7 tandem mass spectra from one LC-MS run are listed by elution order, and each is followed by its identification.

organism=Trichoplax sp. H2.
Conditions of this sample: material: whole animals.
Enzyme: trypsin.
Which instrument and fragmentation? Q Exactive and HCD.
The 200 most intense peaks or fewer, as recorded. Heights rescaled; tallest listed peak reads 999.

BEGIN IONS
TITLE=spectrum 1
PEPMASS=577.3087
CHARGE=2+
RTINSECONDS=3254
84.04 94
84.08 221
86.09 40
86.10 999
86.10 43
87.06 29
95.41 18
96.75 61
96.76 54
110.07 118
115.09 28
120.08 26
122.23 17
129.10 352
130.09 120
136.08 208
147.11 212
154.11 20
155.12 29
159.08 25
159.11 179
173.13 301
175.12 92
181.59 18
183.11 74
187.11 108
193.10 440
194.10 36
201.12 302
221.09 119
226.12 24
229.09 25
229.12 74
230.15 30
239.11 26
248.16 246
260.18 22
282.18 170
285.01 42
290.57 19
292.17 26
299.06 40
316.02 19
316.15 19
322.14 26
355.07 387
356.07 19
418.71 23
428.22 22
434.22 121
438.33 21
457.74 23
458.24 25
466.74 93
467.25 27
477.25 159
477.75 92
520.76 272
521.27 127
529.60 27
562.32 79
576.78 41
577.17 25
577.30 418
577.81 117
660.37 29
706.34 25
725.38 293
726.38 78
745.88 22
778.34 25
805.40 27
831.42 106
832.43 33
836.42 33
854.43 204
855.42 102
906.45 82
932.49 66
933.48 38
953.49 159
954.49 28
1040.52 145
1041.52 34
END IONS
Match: ISVEYKGETK
Estimated probability: 0.99
Runners-up: none found
PTMs: none; Elemental formula: C51H84N12O18; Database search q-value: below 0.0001; Precursor neutral mass: 1152.603 Da
Assignments: immonium L/I (86.10), y1-H2O (129.10), b2 (201.12), a2 (173.13), y6 (725.38), y9++ (520.76), y2 (248.16), immonium K-NH3 (84.08), y1 (147.11), immonium Y (136.08), y7 (854.43), int(SV-CO) (159.11), b3-H2O (282.18), y8++ (477.25), y8 (953.49), y9 (1040.52), y9++ 13C (521.27), y4 (434.22), y1-NH3 (130.09), int(SV) (187.11), y7 13C (855.42), immonium E-H2O (84.04), y8++ 13C (477.75), b8 (906.45), y5 (562.32), y6 13C (726.38), int(VE) (229.12), b2-H2O (183.11), y7-H2O (836.42), y2-H2O (230.15), y8 13C (954.49), int(YK) (292.17), y7-H2O++ (418.71), int(SVE) (316.15)

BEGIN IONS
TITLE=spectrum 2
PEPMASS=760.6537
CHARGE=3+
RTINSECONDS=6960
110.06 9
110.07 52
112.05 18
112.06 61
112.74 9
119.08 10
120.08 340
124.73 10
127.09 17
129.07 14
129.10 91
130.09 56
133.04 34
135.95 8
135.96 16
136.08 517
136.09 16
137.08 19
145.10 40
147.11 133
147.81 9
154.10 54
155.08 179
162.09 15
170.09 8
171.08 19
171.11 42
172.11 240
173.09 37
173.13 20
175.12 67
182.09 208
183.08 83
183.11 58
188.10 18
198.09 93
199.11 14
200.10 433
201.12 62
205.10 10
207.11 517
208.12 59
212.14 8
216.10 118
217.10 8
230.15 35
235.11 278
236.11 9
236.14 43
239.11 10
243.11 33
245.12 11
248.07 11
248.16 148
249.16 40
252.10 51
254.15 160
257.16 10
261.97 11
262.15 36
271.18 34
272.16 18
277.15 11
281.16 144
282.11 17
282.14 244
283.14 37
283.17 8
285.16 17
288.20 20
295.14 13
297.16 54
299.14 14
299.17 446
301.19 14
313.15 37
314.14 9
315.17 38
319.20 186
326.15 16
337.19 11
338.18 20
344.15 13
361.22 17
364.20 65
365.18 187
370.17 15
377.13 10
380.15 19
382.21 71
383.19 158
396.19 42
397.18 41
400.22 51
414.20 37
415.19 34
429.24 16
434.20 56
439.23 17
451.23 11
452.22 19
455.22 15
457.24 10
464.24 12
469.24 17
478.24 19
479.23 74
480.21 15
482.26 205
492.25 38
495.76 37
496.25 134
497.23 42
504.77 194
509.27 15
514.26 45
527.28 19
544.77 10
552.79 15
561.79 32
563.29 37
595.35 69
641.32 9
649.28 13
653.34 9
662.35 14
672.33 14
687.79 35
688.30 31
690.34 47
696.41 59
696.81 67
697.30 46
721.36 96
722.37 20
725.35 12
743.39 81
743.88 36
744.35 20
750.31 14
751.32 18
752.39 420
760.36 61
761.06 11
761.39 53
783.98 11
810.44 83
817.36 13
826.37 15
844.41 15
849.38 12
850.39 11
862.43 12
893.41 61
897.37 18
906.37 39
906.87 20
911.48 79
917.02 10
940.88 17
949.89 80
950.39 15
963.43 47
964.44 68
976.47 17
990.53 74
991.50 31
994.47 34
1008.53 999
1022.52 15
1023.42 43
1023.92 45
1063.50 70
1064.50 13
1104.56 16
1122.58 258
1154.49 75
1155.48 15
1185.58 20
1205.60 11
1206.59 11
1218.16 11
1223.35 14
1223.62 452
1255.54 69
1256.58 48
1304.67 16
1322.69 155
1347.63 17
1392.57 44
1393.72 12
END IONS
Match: AYFSC(+57.02)TSAHTC(+57.02)TGDGTAMVSR
Estimated probability: 0.99
Runners-up: none found
PTMs: carbamidomethylation on C5 and carbamidomethylation on C11; Elemental formula: C92H142N28O34S3; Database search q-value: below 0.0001; Protein match: Succinate dehydrogenase [ubiquinone] flavoprotein subunit, mitochondrial (TRIADDRAFT_38520, B3SD21); Precursor neutral mass: 2278.939 Da
Assignments: a2 (207.11), immonium Y (136.08), immonium F (120.08), b2 (235.11), y3-H2O++ (172.11), y7 (721.36), y18++ (949.89), y11 (1154.49), y12 (1255.54), y13++ (696.81), y1 (175.12), y9 (893.41), a2 13C (208.12), immonium H (110.07), y13++ 13C (697.30), y19++ 13C (1023.92), y13 (1392.57), y19++ (1023.42), int(TSAH) (397.18), y17++ (906.37), y4 (492.25), y5 (563.29), y2 (262.15), y13-H2O++ (687.79), y10 (994.47), immonium C(cam) (133.04), y13-H2O++ 13C (688.30), y7 13C (722.37), y17++ 13C (906.87), immonium Y 13C (137.08), y17-H2O++ (897.37), y10-H2O (976.47), y3 (361.22), y18-H2O++ (940.88), y16++ (826.37), y18++ 13C (950.39), y16-H2O++ (817.36), y2-NH3 (245.12), b2 13C (236.11), b2-H2O (217.10)
Likely also present: QAVTNPTNTLYATK (2+, m/z 761.40): y1 (147.11), b2 (200.10), y2 (248.16), b3 (299.17), y3 (319.20), b4 (400.22), y4 (482.26), b5 (514.26), y5 (595.35), y7 (810.44), y8 (911.48), y9 (1008.53), y10 (1122.58), y11 (1223.62), y12 (1322.69)

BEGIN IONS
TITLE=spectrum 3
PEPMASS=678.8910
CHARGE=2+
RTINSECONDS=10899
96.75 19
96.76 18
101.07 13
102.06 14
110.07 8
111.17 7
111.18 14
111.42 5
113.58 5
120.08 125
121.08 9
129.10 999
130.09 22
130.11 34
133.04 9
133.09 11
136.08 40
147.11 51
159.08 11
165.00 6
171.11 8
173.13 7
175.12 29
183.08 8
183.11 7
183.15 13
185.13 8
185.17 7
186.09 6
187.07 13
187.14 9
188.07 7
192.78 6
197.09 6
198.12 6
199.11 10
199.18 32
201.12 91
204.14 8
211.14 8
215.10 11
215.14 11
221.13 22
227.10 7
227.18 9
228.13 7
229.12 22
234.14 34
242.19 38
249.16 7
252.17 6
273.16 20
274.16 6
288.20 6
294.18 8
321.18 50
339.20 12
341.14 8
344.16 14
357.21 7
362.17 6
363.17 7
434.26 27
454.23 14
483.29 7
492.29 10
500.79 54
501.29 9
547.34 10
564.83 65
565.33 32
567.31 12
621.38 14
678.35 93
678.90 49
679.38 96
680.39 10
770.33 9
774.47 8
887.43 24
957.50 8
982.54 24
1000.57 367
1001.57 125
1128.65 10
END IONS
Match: DLKPENLLLSSK
Estimated probability: 0.99
Runners-up: none found
PTMs: none; Elemental formula: C60H105N15O20; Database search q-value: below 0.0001; Protein match: calcium/calmodulin-dependent protein kinase (TRIADDRAFT_50756, B3S632); Precursor neutral mass: 1355.767 Da
Assignments: y1-H2O (129.10), y9 (1000.57), y9 13C (1001.57), a2 (201.12), y10++ (564.83), y9++ (500.79), y1 (147.11), y3 (321.18), y1-H2O 13C (130.11), y2 (234.14), y10++ 13C (565.33), y4 (434.26), y1-NH3 (130.09), b2 (229.12), int(PENL) (454.23), y11++ (621.38), immonium E (102.06), b3-H2O (339.20), int(PENLL) (567.31), int(PENLLL) (680.39), y5 (547.34), y10 (1128.65), y9++ 13C (501.29), y7 (774.47), int(PEN) (341.14), b3 (357.21)

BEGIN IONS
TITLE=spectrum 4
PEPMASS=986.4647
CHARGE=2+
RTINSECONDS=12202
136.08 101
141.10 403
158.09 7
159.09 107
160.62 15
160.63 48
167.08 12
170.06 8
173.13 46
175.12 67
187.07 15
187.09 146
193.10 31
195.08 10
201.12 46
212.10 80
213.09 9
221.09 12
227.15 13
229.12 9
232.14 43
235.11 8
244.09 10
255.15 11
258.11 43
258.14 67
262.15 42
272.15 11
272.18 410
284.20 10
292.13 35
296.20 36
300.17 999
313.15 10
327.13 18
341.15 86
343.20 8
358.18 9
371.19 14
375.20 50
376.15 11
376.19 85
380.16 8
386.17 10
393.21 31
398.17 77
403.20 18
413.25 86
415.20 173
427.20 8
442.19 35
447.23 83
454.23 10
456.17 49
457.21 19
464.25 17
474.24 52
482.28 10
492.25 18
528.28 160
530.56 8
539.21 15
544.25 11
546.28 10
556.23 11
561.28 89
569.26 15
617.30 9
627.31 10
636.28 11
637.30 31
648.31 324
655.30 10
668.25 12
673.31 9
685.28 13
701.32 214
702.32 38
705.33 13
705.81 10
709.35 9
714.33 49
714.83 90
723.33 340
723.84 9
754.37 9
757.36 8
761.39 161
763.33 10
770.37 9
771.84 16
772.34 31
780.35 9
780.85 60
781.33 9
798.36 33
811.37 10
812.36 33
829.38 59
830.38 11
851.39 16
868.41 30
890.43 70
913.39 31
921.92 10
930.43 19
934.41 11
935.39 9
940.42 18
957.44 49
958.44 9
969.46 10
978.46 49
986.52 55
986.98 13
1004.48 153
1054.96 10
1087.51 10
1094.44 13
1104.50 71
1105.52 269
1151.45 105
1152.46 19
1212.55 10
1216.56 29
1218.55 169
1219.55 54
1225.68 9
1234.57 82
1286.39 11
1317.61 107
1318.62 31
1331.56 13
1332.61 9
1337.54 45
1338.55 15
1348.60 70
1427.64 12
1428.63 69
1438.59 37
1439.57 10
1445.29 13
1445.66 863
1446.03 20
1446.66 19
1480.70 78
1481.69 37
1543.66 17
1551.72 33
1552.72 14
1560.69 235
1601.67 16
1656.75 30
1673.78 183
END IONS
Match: SLGYAYVNFQQPNDAER
Estimated probability: 0.99
Runners-up: none found
PTMs: none; Elemental formula: C87H126N24O29; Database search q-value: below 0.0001; Protein match: Polyadenylate-binding protein (TRIADDRAFT_27786, B3S125); Precursor neutral mass: 1970.915 Da
Assignments: y6 (701.32), y10 (1218.55), y11 (1317.61), immonium Y (136.08), y9 (1104.50), b3 (258.14), y1 (175.12), y7 (829.38), y10 13C (1219.55), b5-H2O (474.24), y3 (375.20), y8 (957.44), a2 (173.13), b2 (201.12), y6 13C (702.32), y7-NH3 (812.36), y13 (1551.72), b6-H2O (637.30), y11 13C (1318.62), b8 (868.41), y8-NH3 (940.42), b5 (492.25), b4-H2O (403.20), a5 (464.25), b8-NH3 (851.39), y13 13C (1552.72), y7 13C (830.38), y7-H2O (811.37), y3-NH3 (358.18), y1-NH3 (158.09)
Likely also present: IWLDPNETNEISNANSR (2+, m/z 986.97): y2 (262.15), b2 (300.17), y3 (376.19), b3 (413.25), y4 (447.23), b4 (528.28), y5 (561.28), y6 (648.31), y7 (761.39), y8 (890.43), y9 (1004.48), y10 (1105.52), b10 (1212.55), y11 (1234.57), y12 (1348.60), y13 (1445.66), y14 (1560.69), y15 (1673.78)

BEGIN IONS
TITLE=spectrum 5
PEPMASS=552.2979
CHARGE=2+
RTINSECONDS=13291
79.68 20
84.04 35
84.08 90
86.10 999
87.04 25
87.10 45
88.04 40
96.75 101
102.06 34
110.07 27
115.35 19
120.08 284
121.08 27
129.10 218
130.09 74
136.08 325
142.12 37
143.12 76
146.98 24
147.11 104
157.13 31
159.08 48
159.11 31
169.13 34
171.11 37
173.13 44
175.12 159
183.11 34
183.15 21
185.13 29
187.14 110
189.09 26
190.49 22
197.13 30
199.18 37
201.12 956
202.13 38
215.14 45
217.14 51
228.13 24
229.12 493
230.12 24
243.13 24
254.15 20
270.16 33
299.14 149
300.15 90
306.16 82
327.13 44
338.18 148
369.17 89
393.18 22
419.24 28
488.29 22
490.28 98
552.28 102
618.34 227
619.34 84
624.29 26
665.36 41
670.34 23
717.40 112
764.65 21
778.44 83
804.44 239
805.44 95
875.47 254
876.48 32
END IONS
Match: DLASVQALMR
Estimated probability: 0.99
Runners-up: none found
PTMs: none; Elemental formula: C46H82N14O15S; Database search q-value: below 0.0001; Protein match: SH3 domain-containing protein (TRIADDRAFT_59818, B3S6I6); Precursor neutral mass: 1102.581 Da
Assignments: immonium L/I (86.10), a2 (201.12), b2 (229.12), y8 (875.47), y7 (804.44), y5 (618.34), y1 (175.12), y6 (717.40), y4 (490.28), y7 13C (805.44), b3 (300.15), b4-H2O (369.17), y5 13C (619.34), y2 (306.16), int(AS) (159.08), immonium L/I 13C (87.10), a1 (88.04), a2 13C (202.13), immonium Q-NH3 (84.04), y8 13C (876.48), int(LA-CO) (157.13), int(LA) (185.13), y3 (419.24), int(VQ) (228.13), b2 13C (230.12)

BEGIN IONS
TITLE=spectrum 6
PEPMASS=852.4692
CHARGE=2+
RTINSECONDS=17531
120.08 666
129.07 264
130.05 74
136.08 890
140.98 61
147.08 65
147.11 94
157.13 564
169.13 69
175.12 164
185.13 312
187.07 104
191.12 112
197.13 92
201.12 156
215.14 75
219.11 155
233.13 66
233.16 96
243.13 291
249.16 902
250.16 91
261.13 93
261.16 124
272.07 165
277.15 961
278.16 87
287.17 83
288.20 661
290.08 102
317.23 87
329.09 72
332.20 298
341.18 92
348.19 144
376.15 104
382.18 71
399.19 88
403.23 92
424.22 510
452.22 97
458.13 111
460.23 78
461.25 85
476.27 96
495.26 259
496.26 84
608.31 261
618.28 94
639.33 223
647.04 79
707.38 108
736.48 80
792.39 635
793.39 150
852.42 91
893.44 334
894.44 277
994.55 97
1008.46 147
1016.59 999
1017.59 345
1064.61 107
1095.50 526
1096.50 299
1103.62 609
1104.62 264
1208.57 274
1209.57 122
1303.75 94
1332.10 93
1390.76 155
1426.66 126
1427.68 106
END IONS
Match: ALESSLSPIVVFATNR
Estimated probability: 0.99
Runners-up: none found
PTMs: none; Elemental formula: C76H126N20O24; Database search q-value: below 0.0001; Protein match: RuvB-like helicase (TRIADDRAFT_50758, B3S640); Precursor neutral mass: 1702.924 Da
Assignments: y9 (1016.59), immonium F (120.08), y10 (1103.62), a2 (157.13), y9 13C (1017.59), b2 (185.13), y10 13C (1104.62), y5 (608.31), y1 (175.12), y13 (1390.76), y6 (707.38), y12 (1303.75), y4 (461.25)
Likely also present: YLFALSDTPYEDLR (2+, m/z 851.92): b2 (277.15), y2 (288.20), y3 (403.23), b3 (424.22), b4 (495.26), y6 (792.39), y7 (893.44), y8 (1008.46), y10 (1208.57)

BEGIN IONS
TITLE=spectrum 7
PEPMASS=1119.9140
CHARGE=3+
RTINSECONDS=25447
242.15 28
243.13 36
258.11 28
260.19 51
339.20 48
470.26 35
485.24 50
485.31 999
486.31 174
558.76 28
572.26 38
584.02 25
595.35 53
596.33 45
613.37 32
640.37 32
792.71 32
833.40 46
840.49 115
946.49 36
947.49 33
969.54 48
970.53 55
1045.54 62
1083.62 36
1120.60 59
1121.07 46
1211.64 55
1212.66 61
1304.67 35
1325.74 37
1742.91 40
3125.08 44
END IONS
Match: YEIGLEQLVSAADQVSAMQLELENLQPQLK
Estimated probability: 0.90
Runners-up: none found
PTMs: none; Elemental formula: C147H241N37O50S; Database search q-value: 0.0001; Protein match: Dynein axonemal heavy chain 7 (TRIADDRAFT_60424, B3S865); Precursor neutral mass: 3356.720 Da
Assignments: y4 (485.31), y4 13C (486.31), y7 (840.49), b9 (1045.54), y10 (1211.64), y2 (260.19), int(LQP) (339.20), y8 (969.54), b7 (833.40), y5-NH3 (596.33), b8 (946.49), int(EI) (243.13), int(EQLV) (470.26), b8 13C (947.49), y5 (613.37), int(EQ) (258.11), int(QL) (242.15)